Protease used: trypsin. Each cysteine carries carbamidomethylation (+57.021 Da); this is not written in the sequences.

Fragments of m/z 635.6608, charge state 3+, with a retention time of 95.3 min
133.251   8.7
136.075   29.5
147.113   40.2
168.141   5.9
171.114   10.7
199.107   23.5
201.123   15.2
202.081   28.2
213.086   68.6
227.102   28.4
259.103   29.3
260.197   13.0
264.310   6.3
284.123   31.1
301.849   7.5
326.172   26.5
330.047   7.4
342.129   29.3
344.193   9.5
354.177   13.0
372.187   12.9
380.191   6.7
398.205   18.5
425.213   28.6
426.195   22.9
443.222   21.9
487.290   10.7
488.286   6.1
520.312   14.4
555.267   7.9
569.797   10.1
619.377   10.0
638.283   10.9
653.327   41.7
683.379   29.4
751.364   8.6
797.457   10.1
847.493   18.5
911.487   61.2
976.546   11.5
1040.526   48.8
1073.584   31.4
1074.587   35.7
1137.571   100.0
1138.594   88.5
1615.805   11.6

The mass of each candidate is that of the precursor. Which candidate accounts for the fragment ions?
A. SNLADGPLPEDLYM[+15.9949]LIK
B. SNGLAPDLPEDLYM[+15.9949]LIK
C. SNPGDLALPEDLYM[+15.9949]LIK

Choice B, SNGLAPDLPEDLYM[+15.9949]LIK. Counting the matched b and y ions gives 8 for A, 11 for B and 8 for C.

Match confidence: secure
Fragment assignments: 136.075: Y immonium, 147.113: y1, 171.114: internal GL, 199.107: internal PE-CO, 202.081: b2, 213.086: internal PD, 227.102: internal PE, 259.103: b3, 260.197: y2, 284.123: internal APD, 326.172: internal PDL, 342.129: internal PED, 344.193: a4, 354.177: b4-H2O, 372.187: b4, 425.213: b5-H2O, 426.195: b5-NH3, 443.222: b5, 520.312: y4, 619.377: y5-CH4SO, 638.283: b7-NH3, 683.379: y5, 751.364: b8-NH3, 847.493: y7-CH4SO, 911.487: y7, 1040.526: y8, 1073.584: y9-CH4SO, 1074.587: y9-CH4SO 13C, 1137.571: y9